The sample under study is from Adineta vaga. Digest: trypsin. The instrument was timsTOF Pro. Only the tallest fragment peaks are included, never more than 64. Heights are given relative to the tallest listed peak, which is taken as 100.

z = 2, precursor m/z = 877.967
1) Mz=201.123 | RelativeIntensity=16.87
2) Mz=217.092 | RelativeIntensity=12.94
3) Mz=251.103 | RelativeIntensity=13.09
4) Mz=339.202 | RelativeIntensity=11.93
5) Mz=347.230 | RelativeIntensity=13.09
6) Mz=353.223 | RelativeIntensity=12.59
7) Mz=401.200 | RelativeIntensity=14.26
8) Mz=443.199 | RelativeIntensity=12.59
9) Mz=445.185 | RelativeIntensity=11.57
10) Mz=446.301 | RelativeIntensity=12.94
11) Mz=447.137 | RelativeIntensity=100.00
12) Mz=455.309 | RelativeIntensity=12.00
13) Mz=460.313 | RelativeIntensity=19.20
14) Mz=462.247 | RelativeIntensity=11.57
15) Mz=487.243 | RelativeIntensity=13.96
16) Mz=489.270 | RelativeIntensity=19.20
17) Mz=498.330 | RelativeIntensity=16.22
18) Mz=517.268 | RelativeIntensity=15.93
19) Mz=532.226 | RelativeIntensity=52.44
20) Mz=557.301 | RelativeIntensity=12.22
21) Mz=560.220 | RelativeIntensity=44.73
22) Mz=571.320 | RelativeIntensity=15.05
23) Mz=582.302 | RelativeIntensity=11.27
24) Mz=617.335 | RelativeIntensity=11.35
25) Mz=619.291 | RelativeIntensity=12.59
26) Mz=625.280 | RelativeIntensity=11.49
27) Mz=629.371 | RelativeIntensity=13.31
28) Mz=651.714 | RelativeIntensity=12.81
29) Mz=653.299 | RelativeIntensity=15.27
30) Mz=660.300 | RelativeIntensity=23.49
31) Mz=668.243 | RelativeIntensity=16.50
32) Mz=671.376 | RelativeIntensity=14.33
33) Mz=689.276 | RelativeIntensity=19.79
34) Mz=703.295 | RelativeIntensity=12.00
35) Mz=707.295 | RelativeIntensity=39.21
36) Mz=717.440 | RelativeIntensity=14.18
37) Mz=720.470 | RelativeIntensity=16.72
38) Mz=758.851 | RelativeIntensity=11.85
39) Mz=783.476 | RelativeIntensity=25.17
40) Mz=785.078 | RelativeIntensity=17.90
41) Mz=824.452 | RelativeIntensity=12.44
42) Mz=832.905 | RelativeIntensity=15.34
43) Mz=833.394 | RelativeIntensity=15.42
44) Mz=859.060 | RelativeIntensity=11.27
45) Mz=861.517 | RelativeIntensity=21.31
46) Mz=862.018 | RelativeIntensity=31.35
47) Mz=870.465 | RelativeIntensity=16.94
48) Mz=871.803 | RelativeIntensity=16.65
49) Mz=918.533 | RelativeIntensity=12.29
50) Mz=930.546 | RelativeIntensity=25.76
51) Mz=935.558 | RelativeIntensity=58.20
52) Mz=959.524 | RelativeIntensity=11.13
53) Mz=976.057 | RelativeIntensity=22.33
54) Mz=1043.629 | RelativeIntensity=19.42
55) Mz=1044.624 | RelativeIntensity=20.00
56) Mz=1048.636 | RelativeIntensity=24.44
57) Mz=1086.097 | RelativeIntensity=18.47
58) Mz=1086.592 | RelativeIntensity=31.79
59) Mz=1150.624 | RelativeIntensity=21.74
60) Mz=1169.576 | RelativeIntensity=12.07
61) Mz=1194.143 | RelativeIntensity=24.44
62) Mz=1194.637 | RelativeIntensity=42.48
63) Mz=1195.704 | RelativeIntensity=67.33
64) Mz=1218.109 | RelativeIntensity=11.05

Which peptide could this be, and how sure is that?
TDDDIFINTFLLLSK
Match probability: 99%

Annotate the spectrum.
347.230 = y3, 447.137 = b4, 460.313 = y4, 489.270 = int. DIFI, 532.226 = a5, 560.220 = b5, 689.276 = b6-H2O, 707.295 = b6, 720.470 = y6, 918.533 = y8-NH3, 935.558 = y8, 1048.636 = y9, 1195.704 = y10